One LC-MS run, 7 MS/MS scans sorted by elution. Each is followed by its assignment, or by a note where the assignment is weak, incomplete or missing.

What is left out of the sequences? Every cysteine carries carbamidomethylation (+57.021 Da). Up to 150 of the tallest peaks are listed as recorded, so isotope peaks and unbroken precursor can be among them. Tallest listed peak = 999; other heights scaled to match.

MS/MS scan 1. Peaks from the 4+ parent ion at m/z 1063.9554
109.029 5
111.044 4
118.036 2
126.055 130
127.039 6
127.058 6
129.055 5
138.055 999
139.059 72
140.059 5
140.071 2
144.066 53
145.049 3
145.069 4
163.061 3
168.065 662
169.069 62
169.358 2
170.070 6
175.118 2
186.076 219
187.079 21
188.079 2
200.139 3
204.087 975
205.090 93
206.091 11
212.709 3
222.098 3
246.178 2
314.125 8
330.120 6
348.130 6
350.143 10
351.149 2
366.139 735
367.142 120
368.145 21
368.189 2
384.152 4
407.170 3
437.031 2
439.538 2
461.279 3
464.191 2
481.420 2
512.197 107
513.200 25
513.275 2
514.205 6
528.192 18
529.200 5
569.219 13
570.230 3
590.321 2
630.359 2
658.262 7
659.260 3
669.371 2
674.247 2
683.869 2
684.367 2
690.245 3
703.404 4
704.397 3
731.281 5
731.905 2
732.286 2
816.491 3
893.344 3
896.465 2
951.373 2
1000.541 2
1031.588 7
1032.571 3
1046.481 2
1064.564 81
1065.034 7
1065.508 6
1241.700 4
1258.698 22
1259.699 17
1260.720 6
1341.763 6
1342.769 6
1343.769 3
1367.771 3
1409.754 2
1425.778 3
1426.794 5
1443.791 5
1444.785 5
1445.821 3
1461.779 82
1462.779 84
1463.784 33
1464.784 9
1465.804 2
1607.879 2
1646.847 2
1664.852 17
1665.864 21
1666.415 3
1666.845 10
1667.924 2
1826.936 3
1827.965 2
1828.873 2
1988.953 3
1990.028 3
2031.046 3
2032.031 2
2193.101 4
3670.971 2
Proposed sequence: no confident match
Observed mass: 4251.792 Da

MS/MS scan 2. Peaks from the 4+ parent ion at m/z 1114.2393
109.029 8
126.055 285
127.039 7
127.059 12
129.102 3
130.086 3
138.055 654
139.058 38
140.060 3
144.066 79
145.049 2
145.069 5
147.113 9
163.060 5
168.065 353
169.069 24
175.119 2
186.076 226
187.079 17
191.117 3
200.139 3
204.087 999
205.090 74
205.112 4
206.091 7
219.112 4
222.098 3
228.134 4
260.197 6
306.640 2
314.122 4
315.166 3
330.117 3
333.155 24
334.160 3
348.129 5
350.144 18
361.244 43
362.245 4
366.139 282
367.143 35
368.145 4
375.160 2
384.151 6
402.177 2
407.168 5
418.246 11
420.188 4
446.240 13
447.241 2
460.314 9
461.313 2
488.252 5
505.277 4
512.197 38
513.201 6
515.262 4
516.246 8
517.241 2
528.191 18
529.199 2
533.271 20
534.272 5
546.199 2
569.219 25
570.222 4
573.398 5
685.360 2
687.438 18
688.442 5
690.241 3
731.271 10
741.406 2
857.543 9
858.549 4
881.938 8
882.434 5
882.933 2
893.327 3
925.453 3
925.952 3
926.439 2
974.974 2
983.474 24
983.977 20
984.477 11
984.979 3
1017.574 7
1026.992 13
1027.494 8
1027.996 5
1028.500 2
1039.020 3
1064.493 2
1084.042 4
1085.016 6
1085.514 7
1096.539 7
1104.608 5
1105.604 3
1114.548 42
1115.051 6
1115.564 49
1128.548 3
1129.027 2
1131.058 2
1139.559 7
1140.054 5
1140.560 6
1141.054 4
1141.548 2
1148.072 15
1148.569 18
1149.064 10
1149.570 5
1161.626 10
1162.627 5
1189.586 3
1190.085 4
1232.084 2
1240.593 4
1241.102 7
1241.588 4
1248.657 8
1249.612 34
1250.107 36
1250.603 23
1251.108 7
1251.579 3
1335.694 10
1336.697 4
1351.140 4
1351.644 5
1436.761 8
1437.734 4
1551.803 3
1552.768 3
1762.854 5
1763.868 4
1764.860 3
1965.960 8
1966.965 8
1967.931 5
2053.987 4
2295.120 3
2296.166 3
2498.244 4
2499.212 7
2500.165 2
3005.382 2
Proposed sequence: AFNISPNDTSSGSCGINLVTLK plus an N-glycan near 2159 Da; its composition is open (probable)
Observed mass: 4452.928 Da
Annotation: 129.10 -> y1-H2O+, 138.06 -> HexNAc fragment, 139.06 -> HexNAc fragment M+1, 140.06 -> HexNAc fragment M+2, 144.07 -> HexNAc fragment, 145.07 -> HexNAc fragment M+1, 168.07 -> HexNAc-2H2O, 169.07 -> HexNAc-2H2O M+1, 186.08 -> HexNAc-H2O, 187.08 -> HexNAc-H2O M+1, 200.14 -> internal NI-CO, 204.09 -> HexNAc, 205.09 -> HexNAc M+1, 206.09 -> HexNAc M+2, 228.13 -> internal NI, 315.17 -> internal NIS, 333.16 -> b3+, 334.16 -> b3+ M+1, 361.24 -> y3+, 362.25 -> y3+ M+1, 366.14 -> HexHexNAc, 367.14 -> HexHexNAc M+1, 368.15 -> HexHexNAc M+2, 418.25 -> a4+, 446.24 -> b4+, 447.24 -> b4+ M+1, 505.28 -> a5+, 512.20 -> HexHexNAcFuc, 513.20 -> HexHexNAcFuc M+1, 528.19 -> Hex2HexNAc, 529.20 -> Hex2HexNAc M+1, 533.27 -> b5+, 534.27 -> b5+ M+1, 687.44 -> y6+, 688.44 -> y6+ M+1, 1148.07 -> Y0++, 1148.57 -> Y0++ M+1, 1149.06 -> Y0++ M+2, 1149.57 -> Y0++ M+3, 1249.61 -> Y1++, 1250.11 -> Y1++ M+1, 1250.60 -> Y1++ M+2, 1251.11 -> Y1++ M+3

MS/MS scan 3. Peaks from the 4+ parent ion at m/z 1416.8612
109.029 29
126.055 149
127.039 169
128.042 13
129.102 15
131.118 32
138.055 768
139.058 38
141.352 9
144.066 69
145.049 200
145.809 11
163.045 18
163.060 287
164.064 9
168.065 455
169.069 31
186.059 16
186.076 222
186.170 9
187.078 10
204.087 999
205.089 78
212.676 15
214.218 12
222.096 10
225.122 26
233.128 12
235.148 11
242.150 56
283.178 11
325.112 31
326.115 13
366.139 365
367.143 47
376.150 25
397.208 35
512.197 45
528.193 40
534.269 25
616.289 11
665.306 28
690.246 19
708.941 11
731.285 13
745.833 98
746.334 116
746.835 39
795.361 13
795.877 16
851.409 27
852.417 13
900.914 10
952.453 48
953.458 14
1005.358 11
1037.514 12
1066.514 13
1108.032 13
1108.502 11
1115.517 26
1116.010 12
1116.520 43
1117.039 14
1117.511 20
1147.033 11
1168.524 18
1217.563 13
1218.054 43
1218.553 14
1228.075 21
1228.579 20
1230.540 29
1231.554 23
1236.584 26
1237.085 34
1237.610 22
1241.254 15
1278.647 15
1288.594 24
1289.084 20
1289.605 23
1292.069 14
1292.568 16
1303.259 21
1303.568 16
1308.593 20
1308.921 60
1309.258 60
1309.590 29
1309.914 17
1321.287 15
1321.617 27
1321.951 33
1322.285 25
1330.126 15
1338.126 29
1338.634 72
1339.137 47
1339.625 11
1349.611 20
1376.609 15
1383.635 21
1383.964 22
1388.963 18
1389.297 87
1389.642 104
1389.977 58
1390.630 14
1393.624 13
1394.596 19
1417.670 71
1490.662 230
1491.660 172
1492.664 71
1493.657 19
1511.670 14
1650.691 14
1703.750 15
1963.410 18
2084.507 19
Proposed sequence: IQPGKEHNFNIYNDSVSDSLNVPYDYTSVMHYSK with an N-glycan of about 1703 Da, composition not settled (probable)
Observed mass: 5663.416 Da
Annotation: 129.10 -> y1-H2O+, 138.06 -> HexNAc fragment, 139.06 -> HexNAc fragment M+1, 144.07 -> HexNAc fragment, 168.07 -> HexNAc-2H2O, 169.07 -> HexNAc-2H2O M+1, 186.08 -> HexNAc-H2O, 187.08 -> HexNAc-H2O M+1, 204.09 -> HexNAc, 205.09 -> HexNAc M+1, 225.12 -> b2-NH3+, 242.15 -> b2+, 283.18 -> internal PGK, 366.14 -> HexHexNAc, 367.14 -> HexHexNAc M+1, 376.15 -> internal PYD, 397.21 -> y3+, 528.19 -> Hex2HexNAc, 534.27 -> y4+, 665.31 -> y5+, 745.83 -> y12++, 746.33 -> y12++ M+1, 746.84 -> y12++ M+2, 795.36 -> y13++, 851.41 -> y7+, 852.42 -> y7+ M+1, 952.45 -> y8+, 953.46 -> y8+ M+1, 1115.52 -> y9+, 1228.08 -> b22-NH3++, 1228.58 -> b22-NH3++ M+1, 1230.54 -> y10+, 1231.55 -> y10+ M+1, 1236.58 -> b22++, 1237.09 -> b22++ M+1, 1278.65 -> b11+, 1321.29 -> Y0+++, 1321.62 -> Y0+++ M+1, 1321.95 -> Y0+++ M+2, 1322.29 -> Y0+++ M+3, 1388.96 -> Y1+++, 1393.62 -> y11+, 1490.66 -> y12+, 1491.66 -> y12+ M+1, 1492.66 -> y12+ M+2, 1493.66 -> y12+ M+3, 1703.75 -> y14+

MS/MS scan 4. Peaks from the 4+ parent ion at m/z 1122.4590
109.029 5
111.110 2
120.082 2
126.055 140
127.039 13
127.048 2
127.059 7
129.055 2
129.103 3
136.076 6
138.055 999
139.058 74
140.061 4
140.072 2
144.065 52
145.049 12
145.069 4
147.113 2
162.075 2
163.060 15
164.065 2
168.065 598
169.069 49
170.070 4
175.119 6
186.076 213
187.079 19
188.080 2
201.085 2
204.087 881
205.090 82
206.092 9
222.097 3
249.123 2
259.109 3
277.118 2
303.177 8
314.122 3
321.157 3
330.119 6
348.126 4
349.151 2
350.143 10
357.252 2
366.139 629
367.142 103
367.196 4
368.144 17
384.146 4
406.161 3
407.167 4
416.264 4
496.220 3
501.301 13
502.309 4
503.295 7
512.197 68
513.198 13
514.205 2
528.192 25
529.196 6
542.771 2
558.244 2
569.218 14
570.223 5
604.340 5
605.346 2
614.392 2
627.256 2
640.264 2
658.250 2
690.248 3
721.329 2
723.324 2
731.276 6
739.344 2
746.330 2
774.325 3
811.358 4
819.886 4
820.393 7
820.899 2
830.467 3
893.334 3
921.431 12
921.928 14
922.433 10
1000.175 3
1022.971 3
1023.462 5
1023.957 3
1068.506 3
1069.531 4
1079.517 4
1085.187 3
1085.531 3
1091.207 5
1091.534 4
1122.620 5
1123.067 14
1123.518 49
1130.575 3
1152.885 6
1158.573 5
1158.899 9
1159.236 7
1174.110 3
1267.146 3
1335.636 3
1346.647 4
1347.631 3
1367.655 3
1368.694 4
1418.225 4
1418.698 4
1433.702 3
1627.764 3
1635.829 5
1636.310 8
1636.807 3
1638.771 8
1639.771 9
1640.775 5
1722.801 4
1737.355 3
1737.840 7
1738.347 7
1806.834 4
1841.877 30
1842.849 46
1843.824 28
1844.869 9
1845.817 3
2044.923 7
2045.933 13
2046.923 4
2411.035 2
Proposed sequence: unknown
Observed mass: 4485.807 Da

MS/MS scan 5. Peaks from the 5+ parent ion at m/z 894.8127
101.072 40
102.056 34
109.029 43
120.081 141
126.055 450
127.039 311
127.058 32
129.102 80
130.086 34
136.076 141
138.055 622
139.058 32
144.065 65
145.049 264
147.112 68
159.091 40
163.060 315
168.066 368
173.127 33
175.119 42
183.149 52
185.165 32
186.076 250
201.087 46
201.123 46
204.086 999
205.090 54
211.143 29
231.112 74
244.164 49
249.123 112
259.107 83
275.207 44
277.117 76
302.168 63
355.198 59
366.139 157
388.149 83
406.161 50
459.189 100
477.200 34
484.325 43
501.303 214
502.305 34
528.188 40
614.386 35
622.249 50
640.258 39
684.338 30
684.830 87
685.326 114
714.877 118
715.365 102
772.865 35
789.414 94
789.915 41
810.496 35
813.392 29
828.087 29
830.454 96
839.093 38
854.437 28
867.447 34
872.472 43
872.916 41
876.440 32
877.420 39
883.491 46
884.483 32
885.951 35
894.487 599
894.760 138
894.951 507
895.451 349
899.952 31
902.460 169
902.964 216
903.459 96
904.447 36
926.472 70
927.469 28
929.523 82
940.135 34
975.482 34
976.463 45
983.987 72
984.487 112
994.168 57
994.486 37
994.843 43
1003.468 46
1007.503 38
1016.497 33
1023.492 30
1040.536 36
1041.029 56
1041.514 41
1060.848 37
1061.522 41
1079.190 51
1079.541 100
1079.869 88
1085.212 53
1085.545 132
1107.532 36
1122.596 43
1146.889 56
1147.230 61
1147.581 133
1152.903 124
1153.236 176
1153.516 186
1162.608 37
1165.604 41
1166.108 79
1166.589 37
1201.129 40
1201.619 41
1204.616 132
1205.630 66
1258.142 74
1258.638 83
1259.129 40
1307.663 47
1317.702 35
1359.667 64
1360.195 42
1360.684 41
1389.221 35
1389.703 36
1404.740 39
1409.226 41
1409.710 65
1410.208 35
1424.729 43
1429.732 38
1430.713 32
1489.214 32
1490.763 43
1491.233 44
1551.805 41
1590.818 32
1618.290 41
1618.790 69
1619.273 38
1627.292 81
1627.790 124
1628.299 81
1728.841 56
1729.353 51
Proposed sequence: EFEAYVN[Glycan:HexNAc2Hex5]ASGEHGIVVFSLGSMVSEIPEKK (probable)
Formula: C192H301N37O82S
Theoretical neutral mass: 4469.0241 Da
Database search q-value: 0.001
Observed mass: 4469.027 Da
Annotation: 102.06 -> Imm-E, 120.08 -> Imm-F, 129.10 -> y1-H2O+, 136.08 -> Imm-Y, 138.06 -> HexNAc fragment, 139.06 -> HexNAc fragment M+1, 144.07 -> HexNAc fragment, 147.11 -> y1+, 168.07 -> HexNAc-2H2O, 173.13 -> internal SL-CO, 183.15 -> internal IP-CO, 186.08 -> HexNAc-H2O, 201.09 -> internal EA, 201.12 -> internal SL, 204.09 -> HexNAc, 205.09 -> HexNAc M+1, 211.14 -> internal IP, 249.12 -> a2+, 259.11 -> b2-H2O+, 275.21 -> y2+, 277.12 -> b2+, 355.20 -> internal PEK, 366.14 -> HexHexNAc, 388.15 -> b3-H2O+, 406.16 -> b3+, 459.19 -> b4-H2O+, 501.30 -> y4+, 502.31 -> y4+ M+1, 528.19 -> Hex2HexNAc, 622.25 -> b5-H2O+, 640.26 -> b5+, 830.45 -> y7+, 839.09 -> y24+++, 926.47 -> y26+++, 929.52 -> y8+, 1085.21 -> Y0+++, 1085.55 -> Y0+++ M+1, 1147.58 -> y10+, 1152.90 -> Y1+++, 1153.24 -> Y1+++ M+1, 1165.60 -> y22++, 1166.11 -> y22++ M+1, 1201.13 -> y23++, 1204.62 -> y11+, 1205.63 -> y11+ M+1, 1258.14 -> y24++, 1258.64 -> y24++ M+1, 1307.66 -> y25++, 1404.74 -> y13+, 1424.73 -> y27++, 1551.81 -> y14+, 1627.29 -> Y0++, 1627.79 -> Y0++ M+1, 1628.30 -> Y0++ M+2, 1728.84 -> Y1++, 1729.35 -> Y1++ M+1

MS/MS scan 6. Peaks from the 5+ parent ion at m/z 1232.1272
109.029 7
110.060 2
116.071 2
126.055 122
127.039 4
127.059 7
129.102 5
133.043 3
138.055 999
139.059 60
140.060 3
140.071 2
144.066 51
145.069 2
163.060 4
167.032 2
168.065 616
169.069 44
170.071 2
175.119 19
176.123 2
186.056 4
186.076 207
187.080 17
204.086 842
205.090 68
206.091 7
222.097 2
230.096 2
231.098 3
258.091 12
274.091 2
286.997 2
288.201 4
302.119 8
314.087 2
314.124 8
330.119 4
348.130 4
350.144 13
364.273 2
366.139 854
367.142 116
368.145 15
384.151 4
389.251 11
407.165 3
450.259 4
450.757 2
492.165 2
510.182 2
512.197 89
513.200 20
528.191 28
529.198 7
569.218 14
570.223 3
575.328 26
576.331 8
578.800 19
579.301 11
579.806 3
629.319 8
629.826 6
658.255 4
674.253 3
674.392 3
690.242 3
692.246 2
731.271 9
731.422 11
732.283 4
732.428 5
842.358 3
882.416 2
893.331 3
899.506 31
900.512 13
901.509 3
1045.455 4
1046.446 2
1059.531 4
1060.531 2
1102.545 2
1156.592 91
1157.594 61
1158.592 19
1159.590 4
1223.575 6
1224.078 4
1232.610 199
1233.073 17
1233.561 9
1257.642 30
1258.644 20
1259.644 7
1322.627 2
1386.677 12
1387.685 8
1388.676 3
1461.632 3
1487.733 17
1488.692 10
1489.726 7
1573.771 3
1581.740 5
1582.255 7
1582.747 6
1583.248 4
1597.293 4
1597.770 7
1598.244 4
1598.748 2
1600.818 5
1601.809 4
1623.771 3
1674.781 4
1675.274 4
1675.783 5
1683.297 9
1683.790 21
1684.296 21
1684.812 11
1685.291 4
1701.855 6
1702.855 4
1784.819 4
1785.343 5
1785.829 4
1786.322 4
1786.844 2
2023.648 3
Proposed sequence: unassigned
Observed mass: 6155.600 Da

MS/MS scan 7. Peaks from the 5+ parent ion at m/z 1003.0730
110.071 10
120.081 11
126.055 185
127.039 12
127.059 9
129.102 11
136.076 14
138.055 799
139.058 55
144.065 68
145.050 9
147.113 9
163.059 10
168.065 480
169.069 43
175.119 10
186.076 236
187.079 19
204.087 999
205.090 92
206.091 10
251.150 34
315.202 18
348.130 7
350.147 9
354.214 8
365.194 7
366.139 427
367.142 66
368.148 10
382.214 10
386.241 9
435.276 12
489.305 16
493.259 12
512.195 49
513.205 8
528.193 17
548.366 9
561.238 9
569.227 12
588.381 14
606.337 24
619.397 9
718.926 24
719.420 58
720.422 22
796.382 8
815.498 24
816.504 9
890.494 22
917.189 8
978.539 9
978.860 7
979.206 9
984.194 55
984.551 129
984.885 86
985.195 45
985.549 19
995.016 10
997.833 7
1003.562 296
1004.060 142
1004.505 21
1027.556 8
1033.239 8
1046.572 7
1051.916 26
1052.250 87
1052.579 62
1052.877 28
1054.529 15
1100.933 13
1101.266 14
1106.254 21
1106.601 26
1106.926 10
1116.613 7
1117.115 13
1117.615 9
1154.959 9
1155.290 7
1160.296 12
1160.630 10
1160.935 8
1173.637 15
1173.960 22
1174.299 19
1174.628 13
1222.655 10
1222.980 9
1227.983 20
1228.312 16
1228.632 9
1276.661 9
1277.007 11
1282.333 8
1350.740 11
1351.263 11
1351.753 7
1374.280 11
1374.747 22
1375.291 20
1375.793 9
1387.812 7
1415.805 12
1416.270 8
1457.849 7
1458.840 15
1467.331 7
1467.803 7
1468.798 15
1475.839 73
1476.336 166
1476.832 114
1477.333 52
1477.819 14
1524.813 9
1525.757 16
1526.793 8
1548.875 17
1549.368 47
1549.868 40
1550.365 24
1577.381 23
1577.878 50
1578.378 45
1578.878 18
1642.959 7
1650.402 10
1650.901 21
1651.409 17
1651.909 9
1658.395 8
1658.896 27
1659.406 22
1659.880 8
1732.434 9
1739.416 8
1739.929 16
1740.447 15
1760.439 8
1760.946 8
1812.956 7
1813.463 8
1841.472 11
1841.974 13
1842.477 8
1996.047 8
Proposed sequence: unknown
Observed mass: 5010.329 Da

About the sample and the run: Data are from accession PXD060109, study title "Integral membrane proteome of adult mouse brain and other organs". Species: Mus musculus. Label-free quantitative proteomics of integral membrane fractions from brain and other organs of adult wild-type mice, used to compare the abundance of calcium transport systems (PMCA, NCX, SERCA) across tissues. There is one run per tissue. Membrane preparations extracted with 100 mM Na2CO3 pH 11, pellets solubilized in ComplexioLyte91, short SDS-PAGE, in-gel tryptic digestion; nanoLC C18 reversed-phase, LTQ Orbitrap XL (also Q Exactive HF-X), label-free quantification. Conditions of this sample: genotype: wild type; material: kidney; extract: integral membrane fraction (carbonate-extracted); time: adult. Cleaved with trypsin.